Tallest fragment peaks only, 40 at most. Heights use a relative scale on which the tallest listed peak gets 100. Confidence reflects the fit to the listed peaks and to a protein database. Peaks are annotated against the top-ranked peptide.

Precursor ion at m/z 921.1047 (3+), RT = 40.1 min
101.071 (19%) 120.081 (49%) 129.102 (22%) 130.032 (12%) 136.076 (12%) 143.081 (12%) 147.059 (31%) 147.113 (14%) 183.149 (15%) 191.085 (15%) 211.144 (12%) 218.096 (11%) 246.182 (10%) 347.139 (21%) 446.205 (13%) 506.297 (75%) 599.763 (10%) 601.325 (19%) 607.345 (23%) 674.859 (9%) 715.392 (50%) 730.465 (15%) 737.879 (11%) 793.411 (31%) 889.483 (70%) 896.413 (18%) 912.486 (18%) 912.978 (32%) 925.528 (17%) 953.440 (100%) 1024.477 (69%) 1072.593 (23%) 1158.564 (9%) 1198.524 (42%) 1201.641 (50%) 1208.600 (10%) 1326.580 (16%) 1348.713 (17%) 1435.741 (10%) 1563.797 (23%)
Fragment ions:
147.113	y1
246.182	y2
506.297	y4
607.345	y5
793.411	y7
896.413	y8
953.440	y9
1024.477	y10
1198.524	y11
599.763	y11^2+
1326.580	y13
1158.564	y21^2+
347.139	b3
446.205	b4
715.392	b6
925.528	b8
1072.593	b9
1201.641	b10
601.325	b10^2+
1348.713	b11
674.859	b11^2+
1435.741	b12
1563.797	b14
129.102	y1-18
737.879	b13-18^2+
191.085	a2
183.149	internal PL-28
211.144	internal PL
101.071	imm Q
120.081	imm F
136.076	imm Y
Top hit: SMQVLRPLFEFSGAC(pam)AGCGETPYVK (moderate)

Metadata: The specimen is from Akkermansia muciniphila ATCC BAA-835. Recorded for this sample: strain: MucT (ATCC BAA-835); material: cells; medium: basal medium; treatment: vehicle control; time: 21 h. The peptides come from proteins digested with trypsin. These are HCD spectra acquired on Orbitrap Exploris 480.